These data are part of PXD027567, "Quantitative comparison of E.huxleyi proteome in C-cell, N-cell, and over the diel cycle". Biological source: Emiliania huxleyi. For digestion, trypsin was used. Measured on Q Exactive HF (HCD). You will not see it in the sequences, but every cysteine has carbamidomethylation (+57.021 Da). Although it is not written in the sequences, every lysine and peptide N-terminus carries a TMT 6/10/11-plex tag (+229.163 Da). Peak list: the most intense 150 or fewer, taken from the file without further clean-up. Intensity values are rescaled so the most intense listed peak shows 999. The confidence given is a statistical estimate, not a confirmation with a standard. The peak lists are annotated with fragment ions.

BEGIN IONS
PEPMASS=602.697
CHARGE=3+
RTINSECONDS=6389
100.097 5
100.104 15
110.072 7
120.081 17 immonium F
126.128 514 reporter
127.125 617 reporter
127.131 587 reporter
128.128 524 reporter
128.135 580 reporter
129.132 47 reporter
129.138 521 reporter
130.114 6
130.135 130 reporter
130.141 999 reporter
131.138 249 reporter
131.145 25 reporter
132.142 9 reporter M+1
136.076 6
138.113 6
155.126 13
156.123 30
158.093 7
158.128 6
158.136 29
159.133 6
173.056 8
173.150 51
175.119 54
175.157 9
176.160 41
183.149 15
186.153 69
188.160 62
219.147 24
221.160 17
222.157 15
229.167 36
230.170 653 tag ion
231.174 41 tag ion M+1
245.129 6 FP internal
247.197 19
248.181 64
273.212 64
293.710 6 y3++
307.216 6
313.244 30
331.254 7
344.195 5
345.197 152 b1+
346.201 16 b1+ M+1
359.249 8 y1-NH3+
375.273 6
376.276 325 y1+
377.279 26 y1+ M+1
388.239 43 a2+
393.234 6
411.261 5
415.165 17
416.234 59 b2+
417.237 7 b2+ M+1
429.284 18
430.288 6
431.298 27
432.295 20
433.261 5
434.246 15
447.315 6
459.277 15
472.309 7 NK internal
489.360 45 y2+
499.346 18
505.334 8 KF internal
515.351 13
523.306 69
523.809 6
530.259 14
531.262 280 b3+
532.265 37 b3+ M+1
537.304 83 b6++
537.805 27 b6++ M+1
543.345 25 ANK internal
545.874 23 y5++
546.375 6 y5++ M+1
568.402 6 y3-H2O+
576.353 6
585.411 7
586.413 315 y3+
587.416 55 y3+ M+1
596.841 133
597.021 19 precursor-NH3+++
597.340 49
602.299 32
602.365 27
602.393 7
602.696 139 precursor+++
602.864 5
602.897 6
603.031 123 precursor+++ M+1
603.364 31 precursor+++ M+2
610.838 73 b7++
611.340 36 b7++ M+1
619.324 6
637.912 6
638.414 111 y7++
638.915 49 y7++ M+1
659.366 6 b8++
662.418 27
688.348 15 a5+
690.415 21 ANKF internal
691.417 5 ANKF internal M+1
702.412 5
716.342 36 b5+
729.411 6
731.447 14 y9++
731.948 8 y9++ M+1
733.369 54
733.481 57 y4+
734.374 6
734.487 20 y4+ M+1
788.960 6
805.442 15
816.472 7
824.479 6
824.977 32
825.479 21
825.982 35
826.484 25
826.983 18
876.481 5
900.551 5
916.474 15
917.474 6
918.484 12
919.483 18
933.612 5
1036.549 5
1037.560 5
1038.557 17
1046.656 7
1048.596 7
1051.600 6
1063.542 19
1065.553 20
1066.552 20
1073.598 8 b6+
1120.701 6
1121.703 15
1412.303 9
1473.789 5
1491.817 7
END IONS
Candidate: DADANKFPLK
Certainty: confident, 99%
Competing matches: none close
Molecular formula: C74[13C]12H139N16[15N]3O22
Calculated mass: 1805.0656 Da
Share of listed intensity explained: 82%
Bonds covered: 8 of 9
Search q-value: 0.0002
Taxon: Emiliania huxleyi
Stretches of unproven order: A4-N5